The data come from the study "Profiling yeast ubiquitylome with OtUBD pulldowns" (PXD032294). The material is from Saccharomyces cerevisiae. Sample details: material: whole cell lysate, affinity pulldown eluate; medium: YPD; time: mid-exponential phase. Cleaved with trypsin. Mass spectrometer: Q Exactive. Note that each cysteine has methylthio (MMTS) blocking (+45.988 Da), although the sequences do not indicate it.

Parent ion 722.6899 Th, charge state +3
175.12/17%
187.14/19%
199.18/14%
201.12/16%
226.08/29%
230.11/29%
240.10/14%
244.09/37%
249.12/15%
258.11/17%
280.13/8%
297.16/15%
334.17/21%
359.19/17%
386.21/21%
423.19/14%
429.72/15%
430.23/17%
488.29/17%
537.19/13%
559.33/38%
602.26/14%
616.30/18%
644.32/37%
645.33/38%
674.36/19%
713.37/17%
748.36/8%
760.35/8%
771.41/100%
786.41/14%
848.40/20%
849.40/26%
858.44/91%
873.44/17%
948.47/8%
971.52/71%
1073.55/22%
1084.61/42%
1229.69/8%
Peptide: ENVNYM[Oxidation]DSIIISPDAGGAKR - strong, 90%
PTMs: oxidation on M6 | Monoisotopic mass: 2165.0423 Da | Precursor error: +2.6 ppm | Bonds covered: 9 of 19 | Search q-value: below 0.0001 | Protein match: Ribose-phosphate pyrophosphokinase 3 (PRS3, P38689) | Taxon: Saccharomyces cerevisiae | Precursor neutral mass: 2165.048 Da | Order taken from the database: E1-N2, V3-I9, G16-K19
Marked peaks: y1 = 175.12, internal SI = 201.12, b2-18 = 226.08, b2 = 244.09, y8^2+ = 386.21, y9^2+ = 429.72, y5 = 488.29, y6 = 559.33, b5-18 = 602.26, y7 = 674.36, y8 = 771.41, y9 = 858.44, y10 = 971.52, y11 = 1084.61